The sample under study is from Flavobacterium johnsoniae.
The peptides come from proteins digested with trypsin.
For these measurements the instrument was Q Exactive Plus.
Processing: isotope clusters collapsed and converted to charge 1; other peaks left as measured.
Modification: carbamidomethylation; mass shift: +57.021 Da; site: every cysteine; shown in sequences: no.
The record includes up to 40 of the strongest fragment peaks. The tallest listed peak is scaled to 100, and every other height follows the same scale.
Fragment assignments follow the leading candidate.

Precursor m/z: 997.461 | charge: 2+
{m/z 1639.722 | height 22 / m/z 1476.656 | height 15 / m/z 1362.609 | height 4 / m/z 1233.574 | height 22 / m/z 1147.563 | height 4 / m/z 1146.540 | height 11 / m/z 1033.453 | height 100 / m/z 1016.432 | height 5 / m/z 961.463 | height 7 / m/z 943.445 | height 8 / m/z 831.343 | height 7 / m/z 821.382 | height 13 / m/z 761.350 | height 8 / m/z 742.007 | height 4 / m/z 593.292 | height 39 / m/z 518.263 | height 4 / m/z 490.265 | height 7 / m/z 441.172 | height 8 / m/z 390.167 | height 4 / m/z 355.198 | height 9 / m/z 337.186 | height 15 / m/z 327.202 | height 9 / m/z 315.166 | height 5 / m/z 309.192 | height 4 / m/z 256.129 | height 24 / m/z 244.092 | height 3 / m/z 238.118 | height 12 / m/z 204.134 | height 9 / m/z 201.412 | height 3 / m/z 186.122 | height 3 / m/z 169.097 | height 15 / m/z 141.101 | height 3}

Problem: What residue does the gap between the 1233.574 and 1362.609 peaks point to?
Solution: The difference is 129.035, which corresponds to glutamate (E), residue mass 129.043.

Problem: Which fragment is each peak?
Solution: 141.101 a2; 169.097 b2; 186.122 y2-H2O; 204.134 y2; 238.118 b3-H2O; 244.092 int(NE); 256.129 b3; 315.166 y3-H2O; 327.202 a4; 337.186 b4-H2O; 355.198 b4; 390.167 int(PYE); 441.172 int(PDNN); 490.265 a5; 518.263 b5; 593.292 y5; 761.350 b7; 821.382 y7; 831.343 b8-NH3; 943.445 b9-H2O; 961.463 b9; 1016.432 y9-NH3; 1033.453 y9; 1146.540 y10; 1233.574 y11; 1362.609 y12; 1476.656 y13; 1639.722 y14

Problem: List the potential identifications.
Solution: PASVYNESLPDNNPYEGK
Probability: 99%

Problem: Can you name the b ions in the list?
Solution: b2, b3, b4, b5, b7 and b9.

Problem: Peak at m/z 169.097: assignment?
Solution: m/z 169.097 is b2: the first 2 residues (PA), charge 1+.